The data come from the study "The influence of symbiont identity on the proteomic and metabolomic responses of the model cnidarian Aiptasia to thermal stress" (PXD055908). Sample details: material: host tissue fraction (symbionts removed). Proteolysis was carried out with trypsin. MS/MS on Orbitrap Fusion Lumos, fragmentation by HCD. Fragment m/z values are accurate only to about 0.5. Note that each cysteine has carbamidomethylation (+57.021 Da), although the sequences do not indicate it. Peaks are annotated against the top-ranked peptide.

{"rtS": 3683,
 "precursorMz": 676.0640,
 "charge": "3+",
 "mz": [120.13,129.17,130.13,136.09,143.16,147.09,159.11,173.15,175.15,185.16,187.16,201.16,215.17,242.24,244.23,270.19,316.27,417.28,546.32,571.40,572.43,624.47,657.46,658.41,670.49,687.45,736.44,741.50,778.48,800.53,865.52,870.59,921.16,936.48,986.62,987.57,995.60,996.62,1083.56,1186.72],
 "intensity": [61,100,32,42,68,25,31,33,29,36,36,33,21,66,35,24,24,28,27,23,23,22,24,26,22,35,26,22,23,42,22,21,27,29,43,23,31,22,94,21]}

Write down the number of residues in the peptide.
Length: 19 residues.

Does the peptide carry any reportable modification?
No, none.

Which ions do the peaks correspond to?
y1-H2O at 129.17, y1 at 147.09, b2 at 242.24, y2 at 244.23, y5 at 572.43, y6 at 687.45, b7 at 741.50, y7 at 800.53, y9 at 986.62, y9 isotope at 987.57, y11 at 1186.72

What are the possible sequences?
LKGLDDVVSISVLDSIKPK
Est. probability: 0.99

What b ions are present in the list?
b2 and b7.

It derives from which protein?
GST C-terminal domain-containing protein (A0A913Y6X6), residues 44 to 62; number of other genes with the same peptide: 1.